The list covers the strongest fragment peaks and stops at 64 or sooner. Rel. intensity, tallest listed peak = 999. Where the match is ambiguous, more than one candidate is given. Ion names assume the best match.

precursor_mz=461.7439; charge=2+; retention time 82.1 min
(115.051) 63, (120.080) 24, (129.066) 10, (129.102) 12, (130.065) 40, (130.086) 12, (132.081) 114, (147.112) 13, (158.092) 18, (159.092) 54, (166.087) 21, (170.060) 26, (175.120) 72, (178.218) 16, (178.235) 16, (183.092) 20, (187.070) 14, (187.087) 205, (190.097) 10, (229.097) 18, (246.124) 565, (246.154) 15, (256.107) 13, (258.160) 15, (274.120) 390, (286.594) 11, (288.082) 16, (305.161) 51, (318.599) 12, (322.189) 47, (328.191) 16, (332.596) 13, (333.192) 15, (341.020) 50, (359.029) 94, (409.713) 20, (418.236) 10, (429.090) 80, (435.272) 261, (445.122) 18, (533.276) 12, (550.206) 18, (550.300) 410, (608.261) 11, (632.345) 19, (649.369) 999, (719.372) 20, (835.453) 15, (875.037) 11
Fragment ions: y1 +R at 175.120 | y2 +F at 322.189 | y3 +I at 435.272 | y4 +D at 550.300 | y5 +V at 649.369 | y6 +W at 835.453 | b2 +SW at 274.120 | y1-NH3 at 158.092 | y2-NH3 at 305.161 | y4-NH3 at 533.276 | y5-NH3 at 632.345 | y6-NH3 2+ at 409.713 | b2-H2O at 256.107 | a2 at 246.124 | internal-VDI at 328.191 | imm. F at 120.080 | imm. W at 159.092
Matches:
  SWVDIFR: 99%
Mods: none | Precursor error: +2.6 ppm | Explained intensity: 75% | Bonds covered: 6 of 6 | Specificity: one end was not made by the enzyme | Order not shown by the fragments: none

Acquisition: The proteins underwent trypsin digestion. Setup: Orbitrap Fusion Lumos, HCD.